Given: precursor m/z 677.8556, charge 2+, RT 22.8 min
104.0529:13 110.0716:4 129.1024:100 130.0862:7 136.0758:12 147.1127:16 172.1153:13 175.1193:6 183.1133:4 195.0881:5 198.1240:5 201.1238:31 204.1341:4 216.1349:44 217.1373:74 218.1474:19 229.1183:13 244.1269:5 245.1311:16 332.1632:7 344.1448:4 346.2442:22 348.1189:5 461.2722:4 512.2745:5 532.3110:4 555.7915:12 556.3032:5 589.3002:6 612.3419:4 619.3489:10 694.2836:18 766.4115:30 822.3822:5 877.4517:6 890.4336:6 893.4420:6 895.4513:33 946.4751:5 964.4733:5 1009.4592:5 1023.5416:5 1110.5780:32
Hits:
#1 MLSKEFSADKAK	near certain, 99%
Modified residues: none | Theoretical neutral mass: 1353.6962 Da | Matched intensity: 81% | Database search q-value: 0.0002 | Measured neutral mass: 1353.697 Da
Marked peaks: 129.1024 -> y1-H2O, 217.1373 -> a2, 216.1349 -> int SK, 895.4513 -> y8, 1110.5780 -> y10, 201.1238 -> y2-NH3, 766.4115 -> y7, 346.2442 -> y3, 218.1474 -> y2, 245.1311 -> b2, 147.1127 -> y1, 104.0529 -> immonium M, 555.7915 -> y10^2+, 619.3489 -> y6, 130.0862 -> y1-NH3, 332.1632 -> b3, 877.4517 -> y8-H2O, 589.3002 -> b5, 1023.5416 -> y9, 1009.4592 -> b9, 244.1269 -> int DK, 512.2745 -> y9^2+, 198.1240 -> int SK-H2O, 612.3419 -> y11^2+, 532.3110 -> y5, 461.2722 -> y4

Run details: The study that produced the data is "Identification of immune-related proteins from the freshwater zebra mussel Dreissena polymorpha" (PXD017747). The biological material was derived from Dreissena polymorpha. Cleaved with trypsin. Source instrument: Q Exactive HF.